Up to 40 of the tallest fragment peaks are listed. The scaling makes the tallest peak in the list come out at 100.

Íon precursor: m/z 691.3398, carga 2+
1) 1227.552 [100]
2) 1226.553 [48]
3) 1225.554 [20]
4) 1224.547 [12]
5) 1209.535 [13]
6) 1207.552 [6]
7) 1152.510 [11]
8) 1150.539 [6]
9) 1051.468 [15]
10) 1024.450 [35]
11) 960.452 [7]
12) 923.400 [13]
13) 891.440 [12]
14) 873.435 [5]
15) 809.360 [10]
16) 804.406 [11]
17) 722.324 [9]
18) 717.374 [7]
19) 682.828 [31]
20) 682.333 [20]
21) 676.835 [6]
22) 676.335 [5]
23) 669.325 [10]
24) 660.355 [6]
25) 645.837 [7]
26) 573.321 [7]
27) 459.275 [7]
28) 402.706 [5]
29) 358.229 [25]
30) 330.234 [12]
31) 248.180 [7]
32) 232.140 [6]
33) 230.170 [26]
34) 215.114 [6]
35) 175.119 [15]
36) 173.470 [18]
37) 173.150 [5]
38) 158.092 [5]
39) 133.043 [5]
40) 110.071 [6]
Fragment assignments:
| m/z | ion |
|---|---|
| 175.119 | y_1 |
| 232.140 | y_2 |
| 722.324 | y_7 |
| 809.360 | y_8 |
| 923.400 | y_9 |
| 1024.450 | y_10 |
| 358.229 | b_1 |
| 459.275 | b_2 |
| 573.321 | b_3 |
| 660.355 | b_4 |
| 717.374 | b_5 |
| 804.406 | b_6 |
| 891.440 | b_7 |
| 1051.468 | b_8 |
| 1150.539 | b_9 |
| 1207.552 | b_10 |
| 158.092 | y_1-NH3 |
| 215.114 | y_2-NH3 |
| 873.435 | b_7-H2O |
| 330.234 | a_1 |
| 682.333 | parent-H2O^2 |
| 682.828 | parent-NH3^2 |
| 133.043 | immonium C(cam) |
| 230.170 | intact tag |
Sequences that fit:
#1 (tmt)-QTNSGSSC(cam)VGR, secure, 99%
PTMs: a TMT 6/10/11-plex tag on the N-terminus and carbamidomethylation on C8
Elemental formula: C50[13C]4H93N18[15N]O21S
Theoretical neutral mass: 1380.6619 Da
Mass error: +2.3 ppm
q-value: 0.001
Protein match: Carboxypeptidase M14A (CTHT_0018930, G0S2Y4)
Observed mass: 1380.665 Da
Order taken from the database: none

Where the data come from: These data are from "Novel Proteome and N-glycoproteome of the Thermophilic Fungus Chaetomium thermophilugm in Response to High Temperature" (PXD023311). The analysed material came from Thermochaetoides thermophila. Conditions of this sample: strain: CGMCC 3.17990; material: mycelium; medium: CCM medium; time: 3 days growth; temperature: 30, 50 and 55 °C mixed in one TMT set; fraction: 2. The proteins were cleaved with trypsin. The fragmentation method was HCD, and the measurements were made on Q Exactive Plus.